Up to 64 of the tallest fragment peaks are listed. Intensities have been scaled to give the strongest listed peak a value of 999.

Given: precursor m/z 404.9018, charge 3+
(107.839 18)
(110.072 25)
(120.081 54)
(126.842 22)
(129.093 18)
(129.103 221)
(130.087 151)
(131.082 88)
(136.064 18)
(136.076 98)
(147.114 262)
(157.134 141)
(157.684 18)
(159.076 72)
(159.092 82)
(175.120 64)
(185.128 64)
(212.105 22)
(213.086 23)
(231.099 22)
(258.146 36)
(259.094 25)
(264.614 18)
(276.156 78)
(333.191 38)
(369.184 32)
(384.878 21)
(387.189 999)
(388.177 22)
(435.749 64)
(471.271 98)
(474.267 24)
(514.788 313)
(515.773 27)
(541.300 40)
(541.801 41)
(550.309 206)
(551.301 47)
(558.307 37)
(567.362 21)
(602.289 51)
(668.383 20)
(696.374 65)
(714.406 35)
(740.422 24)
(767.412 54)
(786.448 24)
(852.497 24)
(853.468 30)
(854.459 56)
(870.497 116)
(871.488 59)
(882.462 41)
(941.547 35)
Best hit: LASAGVRPQWK (99%)
PTMs: none
Calculated mass: 1211.6775 Da
Cleavages seen: 8 of 10
Species: Acididesulfobacillus acetoxydans
Fragment annotation: y1-H2O = 129.103; y1-NH3 = 130.087; AS-CO internal = 131.082; y1 = 147.114; a2 = 157.134; AS internal = 159.076; immonium W = 159.092; b2 = 185.128; y2 = 333.191; y7(2+) = 435.749; y8(2+) = 471.271; y9(2+) = 514.788; y10-H2O(2+) = 541.300; y10-NH3(2+) = 541.801; y10(2+) = 550.309; y4 = 558.307; y5 = 714.406; y7-NH3 = 853.468; y7 = 870.497; y8 = 941.547

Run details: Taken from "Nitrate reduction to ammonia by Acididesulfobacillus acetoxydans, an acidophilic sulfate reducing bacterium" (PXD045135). Material from Acididesulfobacillus acetoxydans was analysed. Sample details: strain: DSM 29876; material: cells; medium: anoxic basal medium with glycerol and yeast extract; time: mid-exponential phase; treatment: nitrate as electron acceptor (20 mM nitrate). Digest: trypsin. The fragmentation method was HCD, and the measurements were made on Orbitrap Exploris 480.